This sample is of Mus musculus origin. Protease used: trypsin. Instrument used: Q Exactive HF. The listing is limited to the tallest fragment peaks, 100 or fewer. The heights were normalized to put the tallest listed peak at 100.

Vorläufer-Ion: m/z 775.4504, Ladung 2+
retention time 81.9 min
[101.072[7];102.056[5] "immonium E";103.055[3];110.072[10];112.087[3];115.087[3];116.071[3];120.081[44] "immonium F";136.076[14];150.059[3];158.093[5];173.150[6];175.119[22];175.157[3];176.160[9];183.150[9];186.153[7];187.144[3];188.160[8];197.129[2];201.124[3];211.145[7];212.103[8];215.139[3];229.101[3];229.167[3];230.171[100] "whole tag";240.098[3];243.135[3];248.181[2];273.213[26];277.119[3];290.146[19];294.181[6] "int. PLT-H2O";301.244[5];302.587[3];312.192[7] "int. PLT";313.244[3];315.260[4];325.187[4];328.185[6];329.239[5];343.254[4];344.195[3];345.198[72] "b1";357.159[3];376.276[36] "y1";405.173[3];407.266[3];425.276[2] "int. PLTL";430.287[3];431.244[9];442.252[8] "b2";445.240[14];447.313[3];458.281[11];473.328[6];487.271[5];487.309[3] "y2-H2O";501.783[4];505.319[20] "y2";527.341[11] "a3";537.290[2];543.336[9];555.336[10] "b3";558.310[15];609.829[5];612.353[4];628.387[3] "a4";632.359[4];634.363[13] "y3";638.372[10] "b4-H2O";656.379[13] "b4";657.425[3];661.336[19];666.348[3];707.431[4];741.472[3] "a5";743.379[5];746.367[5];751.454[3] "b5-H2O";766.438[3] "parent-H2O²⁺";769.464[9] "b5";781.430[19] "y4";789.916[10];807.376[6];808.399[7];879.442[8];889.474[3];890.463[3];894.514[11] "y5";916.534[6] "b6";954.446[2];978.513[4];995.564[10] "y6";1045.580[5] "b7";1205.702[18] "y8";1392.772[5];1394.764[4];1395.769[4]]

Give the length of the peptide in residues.
9 residues.

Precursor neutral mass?
Computed: 1548.886 Da. Method: (m/z − 1.00728) × 2.

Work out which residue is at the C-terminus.
Residue: lysine (K).

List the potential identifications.
[TMT6plex]-DPLTLFEEK[TMT6plex]
Posterior probability: 99%

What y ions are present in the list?
y1, y2, y3, y4, y5, y6 and y8.